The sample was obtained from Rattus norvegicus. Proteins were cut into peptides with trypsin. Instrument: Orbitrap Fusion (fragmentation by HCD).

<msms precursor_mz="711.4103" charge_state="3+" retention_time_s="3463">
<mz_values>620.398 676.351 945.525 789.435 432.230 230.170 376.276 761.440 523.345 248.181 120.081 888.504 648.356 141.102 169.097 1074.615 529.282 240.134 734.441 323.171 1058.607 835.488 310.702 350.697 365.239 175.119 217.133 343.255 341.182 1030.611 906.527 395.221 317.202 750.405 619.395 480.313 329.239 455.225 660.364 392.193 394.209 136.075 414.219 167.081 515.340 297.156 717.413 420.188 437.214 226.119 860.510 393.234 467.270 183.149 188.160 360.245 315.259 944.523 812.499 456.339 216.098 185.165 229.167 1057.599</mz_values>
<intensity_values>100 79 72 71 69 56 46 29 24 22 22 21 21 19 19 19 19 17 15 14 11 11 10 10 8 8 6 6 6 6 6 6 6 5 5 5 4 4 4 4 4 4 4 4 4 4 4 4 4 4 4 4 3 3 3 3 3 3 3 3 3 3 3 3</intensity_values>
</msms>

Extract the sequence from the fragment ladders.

The precursor has m/z 711.4103 and charge 3+, which gives a neutral mass of 2131.209 Da.

Stepping through the y ions from the C-terminus, beginning from water plus a proton (19.018):
y1 376.276: +357.258 = K(+229.16)
y2 523.345: +147.069 = F
y3 620.398: +97.053 = P
y4 734.441: +114.043 = N
y5 835.488: +101.047 = T
y6 906.527: +71.039 = A
y8 1074.615: +168.088 = maybe A + P; order not shown
How far from the last y ion to MH+? 1057.60 = an unresolved gap

b series read N-terminus first; origin at a proton (1.007):
b1 317.202: +316.195 = S with the terminal +229.16
b2 432.230: +115.028 = D
b3 529.282: +97.052 = P
b4 676.351: +147.069 = F
b5 789.435: +113.084 = L/I
b6 888.504: +99.069 = V
b7 945.525: +57.021 = G
b8 1058.607: +113.082 = L/I

Together the steps give [TMT6plex]-SDPFLVGL<gap 168.088>ATNPFK[TMT6plex], with each open stretch written as its mass. Any L could be I.

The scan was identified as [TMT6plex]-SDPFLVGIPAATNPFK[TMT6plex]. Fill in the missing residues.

168.088 = PA (calculated 168.090)
The peptide's calculated mass is 2131.208 Da.

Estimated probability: 0.99
Peak annotations:
120.081,immonium F
141.102,PA-CO internal
169.097,PA internal
216.098,TN internal
230.170,tag ion
240.134,PAA internal
310.702,y3(2+)
317.202,b1
341.182,PAAT internal
376.276,y1
414.219,b2-H2O
432.230,b2
455.225,PAATN internal
523.345,y2
529.282,b3
620.398,y3
648.356,a4
676.351,b4
717.413,y4-NH3
734.441,y4
761.440,a5
789.435,b5
835.488,y5
860.510,a6
888.504,b6
906.527,y6
945.525,b7
1030.611,a8
1057.599,y8-NH3
1058.607,b8
1074.615,y8